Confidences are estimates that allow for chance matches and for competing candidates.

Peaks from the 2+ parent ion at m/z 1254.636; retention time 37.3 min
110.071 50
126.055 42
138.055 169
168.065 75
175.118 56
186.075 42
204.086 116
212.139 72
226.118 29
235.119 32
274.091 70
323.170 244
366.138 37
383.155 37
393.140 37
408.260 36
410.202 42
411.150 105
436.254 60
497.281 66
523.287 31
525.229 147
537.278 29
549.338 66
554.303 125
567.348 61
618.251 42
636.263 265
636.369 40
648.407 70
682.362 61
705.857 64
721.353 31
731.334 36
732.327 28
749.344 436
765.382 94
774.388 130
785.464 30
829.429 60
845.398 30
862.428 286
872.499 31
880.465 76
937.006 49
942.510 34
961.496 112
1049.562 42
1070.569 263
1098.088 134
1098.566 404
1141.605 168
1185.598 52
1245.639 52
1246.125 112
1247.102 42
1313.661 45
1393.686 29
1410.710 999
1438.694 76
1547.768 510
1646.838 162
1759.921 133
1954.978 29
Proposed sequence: [Gln->pyro-Glu]-QDSPPQILVHPQDQLFQGPGPAR
Certainty: near certain
Modifications: cyclisation to pyroglutamate on the N-terminus
Molecular formula: C112H170N32O34
Matched intensity: 79%
Protein's organism: Homo sapiens
Precursor neutral mass: 2507.257 Da
Stretches of unproven order: Q1-D2, P5-Q6, P19-A22
Fragment ions:
110.07 imm H
175.12 y1
226.12 int PQ
235.12 int HP
323.17 int PPQ
383.16 a4
393.14 b4-H2O
410.20 int SPPQ
411.15 b4
436.25 int PPQI
497.28 y5
537.28 y6-NH3
549.34 int PPQIL
554.30 y6
618.25 b6-H2O
636.26 b6
648.41 int PPQILV
682.36 y7
705.86 y13++
721.35 a7
731.33 b7-H2O
749.34 b7
765.38 y14-H2O++
774.39 y14++
829.43 y8
845.40 b8-NH3
862.43 b8
880.47 y16++
937.01 y17++
942.51 y9
961.50 b9
1049.56 y19++
1070.57 y10
1098.09 y20++
1141.61 y21++
1185.60 y11
1246.13 precursor-NH3++
1313.66 y12
1393.69 y13-NH3
1410.71 y13
1438.69 b13
1547.77 y14
1646.84 y15
1759.92 y16
1954.98 b17

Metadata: organism=Homo sapiens. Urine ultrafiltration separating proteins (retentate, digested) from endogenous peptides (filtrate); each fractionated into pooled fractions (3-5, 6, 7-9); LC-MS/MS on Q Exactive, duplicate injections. Sample conditions: material: urine; clinical group: healthy; extract: protein fraction (ultrafiltration retentate, digested); fraction: fraction 3-5; method: LC-MS/MS, Q Exactive. Ion dissociation was performed by HCD.